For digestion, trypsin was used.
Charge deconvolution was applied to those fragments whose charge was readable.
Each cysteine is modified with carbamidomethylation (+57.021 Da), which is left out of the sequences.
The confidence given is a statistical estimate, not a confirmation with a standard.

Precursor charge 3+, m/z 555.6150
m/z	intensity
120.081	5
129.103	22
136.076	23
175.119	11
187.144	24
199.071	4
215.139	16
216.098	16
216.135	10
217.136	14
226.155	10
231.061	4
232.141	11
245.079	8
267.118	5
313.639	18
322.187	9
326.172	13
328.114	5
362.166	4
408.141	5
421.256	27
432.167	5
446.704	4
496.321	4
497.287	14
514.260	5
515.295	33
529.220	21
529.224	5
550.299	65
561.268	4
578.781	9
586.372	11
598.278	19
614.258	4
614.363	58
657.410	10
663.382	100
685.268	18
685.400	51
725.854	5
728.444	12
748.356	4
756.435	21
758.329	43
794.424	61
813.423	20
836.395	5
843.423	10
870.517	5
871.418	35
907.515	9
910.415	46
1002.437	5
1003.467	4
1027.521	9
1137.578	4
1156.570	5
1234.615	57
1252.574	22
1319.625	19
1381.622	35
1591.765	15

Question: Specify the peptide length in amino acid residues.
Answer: A total of 14 residues.

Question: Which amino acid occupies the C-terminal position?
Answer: R, arginine.

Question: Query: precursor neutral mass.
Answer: First m/z − 1.00728, then × 3: 1663.823 Da.

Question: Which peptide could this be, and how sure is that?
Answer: SQSKPN[Deamidated]DIMLEVFR - 95%

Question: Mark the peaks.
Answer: [(663.382, "y5"), (550.299, "y4"), (794.424, "y6"), (1234.615, "y10"), (758.329, "b7"), (871.418, "b8"), (421.256, "y3"), (216.098, "b2"), (175.119, "y1"), (843.423, "a8"), (216.135, "int(SK)"), (226.155, "int(KP)"), (322.187, "y2"), (907.515, "y7"), (120.081, "immonium F"), (328.114, "int(PN[Deamidated]D)"), (231.061, "int(N[Deamidated]D)"), (199.071, "b2-NH3")]

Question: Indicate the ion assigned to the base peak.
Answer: Peak m/z 663.382 -> y5: the last 5 residues (LEVFR), charge 1+.

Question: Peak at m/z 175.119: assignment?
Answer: At m/z 175.119: y1, corresponding to the last residue (R), charge 1+.

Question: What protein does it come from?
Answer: non-specific serine/threonine protein kinase (LOC118274441, A0A9R0DC50, Spodoptera frugiperda), residues 401 to 414 (shared; other genes: 1).

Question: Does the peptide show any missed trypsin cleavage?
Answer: The peptide contains none.